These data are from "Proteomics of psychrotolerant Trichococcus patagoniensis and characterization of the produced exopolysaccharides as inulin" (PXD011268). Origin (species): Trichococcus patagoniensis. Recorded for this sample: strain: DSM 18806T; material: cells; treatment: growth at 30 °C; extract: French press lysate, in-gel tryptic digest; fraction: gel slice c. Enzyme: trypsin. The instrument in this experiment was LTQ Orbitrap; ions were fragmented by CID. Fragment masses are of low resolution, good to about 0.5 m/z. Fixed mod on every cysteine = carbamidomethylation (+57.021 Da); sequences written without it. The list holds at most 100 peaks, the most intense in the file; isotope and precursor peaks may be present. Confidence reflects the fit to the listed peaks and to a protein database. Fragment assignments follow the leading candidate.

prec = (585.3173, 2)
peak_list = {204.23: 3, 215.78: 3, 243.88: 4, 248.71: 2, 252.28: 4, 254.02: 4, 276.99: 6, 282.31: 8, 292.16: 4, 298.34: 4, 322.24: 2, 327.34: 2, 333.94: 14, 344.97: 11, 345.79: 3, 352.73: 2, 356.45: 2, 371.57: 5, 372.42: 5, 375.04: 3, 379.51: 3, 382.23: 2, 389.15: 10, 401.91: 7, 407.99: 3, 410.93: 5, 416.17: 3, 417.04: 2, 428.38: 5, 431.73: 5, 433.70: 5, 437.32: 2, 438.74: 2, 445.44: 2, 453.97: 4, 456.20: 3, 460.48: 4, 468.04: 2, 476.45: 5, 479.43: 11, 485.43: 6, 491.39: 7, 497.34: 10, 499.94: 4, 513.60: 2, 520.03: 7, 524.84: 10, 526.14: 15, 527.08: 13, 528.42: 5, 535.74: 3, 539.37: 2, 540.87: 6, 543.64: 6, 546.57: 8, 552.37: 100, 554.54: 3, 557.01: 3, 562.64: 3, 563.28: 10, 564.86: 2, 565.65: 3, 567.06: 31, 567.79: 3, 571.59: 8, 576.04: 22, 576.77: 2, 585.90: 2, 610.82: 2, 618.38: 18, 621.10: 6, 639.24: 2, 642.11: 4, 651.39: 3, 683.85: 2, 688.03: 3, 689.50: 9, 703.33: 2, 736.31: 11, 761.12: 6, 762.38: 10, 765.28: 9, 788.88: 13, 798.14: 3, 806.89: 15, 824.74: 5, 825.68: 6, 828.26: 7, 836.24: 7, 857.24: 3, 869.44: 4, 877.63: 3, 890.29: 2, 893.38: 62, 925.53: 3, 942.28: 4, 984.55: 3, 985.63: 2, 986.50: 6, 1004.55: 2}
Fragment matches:
  276.99 b_2
  333.94 b_3
  344.97 y_3
  552.37 b_5
  576.04 parent-H2O²⁺
  618.38 y_6
  639.24 b_6
  765.28 y_7
  893.38 y_9
Peptide call: IYGAFSVSTPK [99%]
Mods: none
Formula: C55H84N12O16
Precursor mass error: +6.2 ppm
Intensity explained: 34%
Backbone bonds with an ion: 6 of 10
Taxon: Trichococcus patagoniensis
Neutral mass: 1168.620 Da
Residues the ladder does not order: I1-Y2, V7-S8, T9-K11